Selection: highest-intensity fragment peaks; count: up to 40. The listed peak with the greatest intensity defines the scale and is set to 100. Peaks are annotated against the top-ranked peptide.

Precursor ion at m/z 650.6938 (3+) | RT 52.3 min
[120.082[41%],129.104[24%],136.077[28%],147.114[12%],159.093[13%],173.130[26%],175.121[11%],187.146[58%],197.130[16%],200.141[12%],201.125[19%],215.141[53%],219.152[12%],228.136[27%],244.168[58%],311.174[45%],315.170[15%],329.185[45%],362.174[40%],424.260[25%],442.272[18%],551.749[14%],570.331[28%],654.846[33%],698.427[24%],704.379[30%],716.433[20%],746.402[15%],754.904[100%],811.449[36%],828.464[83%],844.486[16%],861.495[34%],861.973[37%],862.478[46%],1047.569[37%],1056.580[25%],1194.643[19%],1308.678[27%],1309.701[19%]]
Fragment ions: [(147.114, "y1 +K"), (244.168, "y2 +P"), (570.331, "y6"), (698.427, "y7 +K"), (861.495, "y8 +Y"), (1047.569, "y9 +W"), (1194.643, "y10 +F"), (1308.678, "y11 +N"), (654.846, "y11²⁺"), (704.379, "y12²⁺ +V"), (811.449, "y14²⁺ +IT"), (861.973, "y15²⁺ +T"), (228.136, "b3 +GGI"), (329.185, "b4 +T"), (442.272, "b5 +I"), (754.904, "b14²⁺"), (129.104, "y1-H2O"), (311.174, "b4-H2O"), (424.260, "b5-H2O"), (200.141, "a3"), (173.130, "internal TV-CO"), (187.146, "internal IT-CO"), (197.130, "internal IT-H2O"), (201.125, "internal TV"), (215.141, "internal IT"), (315.170, "internal TVN"), (120.082, "Imm-F"), (136.077, "Imm-Y"), (159.093, "Imm-W"), (862.478, "y15²⁺ iso1")]
Candidate: GGITITVNFWYKGAPTPK (prob. 99%)
Mods: none
Formula: C93H140N22O24
Calculated monoisotopic mass: 1949.0411 Da
Error: +9.5 ppm
Cleavages seen: 13 of 17
From protein: Hypoxia-inducible factor 1-alpha inhibitor (HIF1AN, Q9NWT6)
Position in protein: 287-304

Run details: The sample comes from Homo sapiens. Fragmentation = HCD.